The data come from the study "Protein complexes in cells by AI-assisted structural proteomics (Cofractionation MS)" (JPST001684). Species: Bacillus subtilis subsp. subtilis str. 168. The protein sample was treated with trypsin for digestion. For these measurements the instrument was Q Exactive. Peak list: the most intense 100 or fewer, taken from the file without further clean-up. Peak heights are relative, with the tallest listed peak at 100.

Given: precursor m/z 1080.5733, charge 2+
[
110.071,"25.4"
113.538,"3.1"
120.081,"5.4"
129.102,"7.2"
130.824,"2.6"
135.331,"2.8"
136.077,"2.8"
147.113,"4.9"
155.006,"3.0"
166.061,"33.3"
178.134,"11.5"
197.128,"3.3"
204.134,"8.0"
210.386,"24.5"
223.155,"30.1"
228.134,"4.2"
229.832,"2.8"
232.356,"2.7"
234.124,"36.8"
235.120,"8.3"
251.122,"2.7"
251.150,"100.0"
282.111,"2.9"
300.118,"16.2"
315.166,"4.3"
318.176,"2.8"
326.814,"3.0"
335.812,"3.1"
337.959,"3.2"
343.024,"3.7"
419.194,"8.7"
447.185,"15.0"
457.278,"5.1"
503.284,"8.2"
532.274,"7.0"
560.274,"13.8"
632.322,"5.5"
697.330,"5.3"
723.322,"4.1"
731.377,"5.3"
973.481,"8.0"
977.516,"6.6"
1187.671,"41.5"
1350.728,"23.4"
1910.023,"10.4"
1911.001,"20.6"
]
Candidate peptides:
#1 LHPSDFIYPIFVVEGLEGK - 99%
Monoisotopic mass: 2159.1303 Da
Intensity explained: 65%
Protein's organism: Bacillus subtilis
Precursor neutral mass: 2159.132 Da
Order not fixed by the main ion series: L1-H2, P3-F6, P9-I10, F11-V13, G15-E17
Fragment ions: 110.07 (H immonium); 120.08 (F immonium); 129.10 (y1-H2O); 136.08 (Y immonium); 147.11 (y1); 204.13 (y2); 223.16 (a2); 235.12 (int HP); 251.15 (b2); 282.11 (int PSD-H2O); 300.12 (int PSD); 315.17 (y3-H2O); 447.19 (int PSDF); 457.28 (int PIFV); 503.28 (y5); 560.27 (int PSDFI); 632.32 (y6); 697.33 (b6); 973.48 (b8); 977.52 (y9); 1187.67 (y11); 1350.73 (y12); 1910.02 (y17)